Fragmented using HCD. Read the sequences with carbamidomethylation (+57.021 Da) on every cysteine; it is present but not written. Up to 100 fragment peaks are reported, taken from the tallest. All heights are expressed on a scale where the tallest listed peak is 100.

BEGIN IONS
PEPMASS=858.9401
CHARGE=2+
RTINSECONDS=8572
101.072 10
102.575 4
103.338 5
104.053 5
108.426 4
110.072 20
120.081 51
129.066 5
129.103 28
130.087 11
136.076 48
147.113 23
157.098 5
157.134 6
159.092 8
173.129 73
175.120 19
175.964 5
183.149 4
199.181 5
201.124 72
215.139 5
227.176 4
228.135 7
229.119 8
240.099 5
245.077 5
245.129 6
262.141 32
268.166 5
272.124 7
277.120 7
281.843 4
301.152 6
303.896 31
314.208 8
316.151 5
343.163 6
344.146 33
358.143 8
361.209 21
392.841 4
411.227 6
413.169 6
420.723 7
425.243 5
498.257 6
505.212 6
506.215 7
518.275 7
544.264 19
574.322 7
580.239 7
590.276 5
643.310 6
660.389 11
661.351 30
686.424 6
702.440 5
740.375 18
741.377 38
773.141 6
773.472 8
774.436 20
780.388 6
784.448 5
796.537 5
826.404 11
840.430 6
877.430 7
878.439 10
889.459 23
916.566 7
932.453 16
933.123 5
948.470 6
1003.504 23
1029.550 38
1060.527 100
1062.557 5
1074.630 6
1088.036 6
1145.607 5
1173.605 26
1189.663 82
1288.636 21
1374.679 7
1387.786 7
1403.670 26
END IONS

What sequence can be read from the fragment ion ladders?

At charge 2+, a precursor m/z of 858.9401 gives a neutral mass of 1715.866 Da.

The y ions, taken from the C-terminus, build up from water plus a proton (19.018):
y1 147.113: +128.095 = K
y2 262.141: +115.028 = D
y3 361.209: +99.068 = V
y5 574.322: +213.113 = a gap that could be G + R, or N + V
y6 661.351: +87.029 = S
y7 774.436: +113.085 = L/I
y8 889.459: +115.023 = D
y9 1003.504: +114.045 = N
y10 1060.527: +57.023 = G
y11 1173.605: +113.078 = L/I
y12 1288.636: +115.031 = perhaps D
y13 1403.670: +115.034 = D
Remaining mass between the last y ion and MH+: 313.20 = an unread stretch

b series (read from the N-terminus; start 1.007, a proton):
b2 201.124: +200.117 = a gap that could be L/I + S, or T + V
b3 314.208: +113.084 = L/I
b5 544.264: +230.056 = perhaps D + D

Result: <200.117>LD<115.031>LGNDLS<213.113>VDK, incomplete where a mass is shown. Leu and Ile weigh the same, so both are written L.

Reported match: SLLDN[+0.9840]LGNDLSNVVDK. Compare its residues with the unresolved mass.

- SL: calculated 200.116, observed 200.117
- N[+0.9840]: calculated 115.027, observed 115.031
- NV: calculated 213.111, observed 213.113
The peptide's calculated mass is 1715.858 Da.

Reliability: 99%
Fragment annotation: 129.103 (y1-H2O) | 130.087 (y1-NH3) | 147.113 (y1) | 173.129 (a2) | 199.181 (int(LL-CO)) | 201.124 (b2) | 227.176 (int(LL)) | 229.119 (int(LD)) | 262.141 (y2) | 301.152 (int(SNV)) | 314.208 (b3) | 316.151 (int(DLS)) | 343.163 (int(NDL)) | 344.146 (int(LDN[+0.9840])) | 361.209 (y3) | 411.227 (b4-H2O) | 544.264 (b5) | 574.322 (y5) | 661.351 (y6) | 774.436 (y7) | 889.459 (y8) | 1003.504 (y9) | 1060.527 (y10) | 1173.605 (y11) | 1288.636 (y12) | 1403.670 (y13)